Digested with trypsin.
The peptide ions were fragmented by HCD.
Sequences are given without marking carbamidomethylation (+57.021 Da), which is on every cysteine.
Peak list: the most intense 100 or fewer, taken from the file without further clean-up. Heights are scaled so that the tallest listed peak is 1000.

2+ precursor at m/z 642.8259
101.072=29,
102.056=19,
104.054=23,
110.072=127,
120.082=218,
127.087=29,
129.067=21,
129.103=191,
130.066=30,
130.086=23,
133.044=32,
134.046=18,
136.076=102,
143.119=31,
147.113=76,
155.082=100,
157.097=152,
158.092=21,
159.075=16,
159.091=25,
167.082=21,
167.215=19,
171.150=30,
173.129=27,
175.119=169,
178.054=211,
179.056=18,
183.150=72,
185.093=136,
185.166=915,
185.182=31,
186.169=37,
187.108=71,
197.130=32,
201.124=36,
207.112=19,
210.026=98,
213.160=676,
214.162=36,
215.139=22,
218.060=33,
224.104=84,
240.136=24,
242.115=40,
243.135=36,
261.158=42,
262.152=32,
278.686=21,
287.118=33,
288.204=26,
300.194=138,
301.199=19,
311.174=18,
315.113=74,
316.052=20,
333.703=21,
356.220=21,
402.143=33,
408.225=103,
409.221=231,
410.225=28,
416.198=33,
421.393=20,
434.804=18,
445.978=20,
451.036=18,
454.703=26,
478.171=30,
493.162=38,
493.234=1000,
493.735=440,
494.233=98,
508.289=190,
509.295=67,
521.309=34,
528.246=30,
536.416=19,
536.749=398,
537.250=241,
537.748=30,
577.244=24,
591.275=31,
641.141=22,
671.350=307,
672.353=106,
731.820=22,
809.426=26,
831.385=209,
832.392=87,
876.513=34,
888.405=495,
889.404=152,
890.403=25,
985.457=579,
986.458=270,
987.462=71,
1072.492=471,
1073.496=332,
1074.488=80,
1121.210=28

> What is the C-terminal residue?
Arginine, R.

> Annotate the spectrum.
y8^2 493.234, a2 185.166, b2 213.160, y8 985.457, y7 888.405, y9 1072.492, y8^2 isotope 493.735, y9^2 536.749, y9 isotope 1073.496, y5 671.350, y8 isotope 986.458, y9^2 isotope 537.250, y3 409.221, imm F 120.082, y6 831.385, y4 508.289, y1 175.119, int SP-CO 157.097, y7 isotope 889.404, b3 300.194, int SP 185.093, y5 isotope 672.353, imm Y 136.076, int PG 155.082, y8^2 2nd isotope 494.233, y6 isotope 832.392, int SPG-H2O 224.104, int PGC 315.113, int VS 187.108, y8 2nd isotope 987.462, y4 isotope 509.295, int SPG 242.115, a2 isotope 186.169, b2 isotope 214.162, int SPGC 402.143, y6^2 416.198, int GC 218.060, imm C(cam) 133.044, y2 262.152, y9^2 2nd isotope 537.748, int PG-CO 127.087, y3 isotope 410.225, y7 2nd isotope 890.403, int PGCYV 577.244, y1-NH3 158.092, int SP-H2O 167.082, b3 isotope 301.199

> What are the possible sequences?
LVSPGCYVFSR (secure, 99%)

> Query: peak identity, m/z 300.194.
At m/z 300.194 the ion is b3, which denotes the first 3 residues (LVS), charge 1+.

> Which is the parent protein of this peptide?
Ataxin-7-like protein 2 (ATXN7L2, Q5T6C5), residues 420 to 430.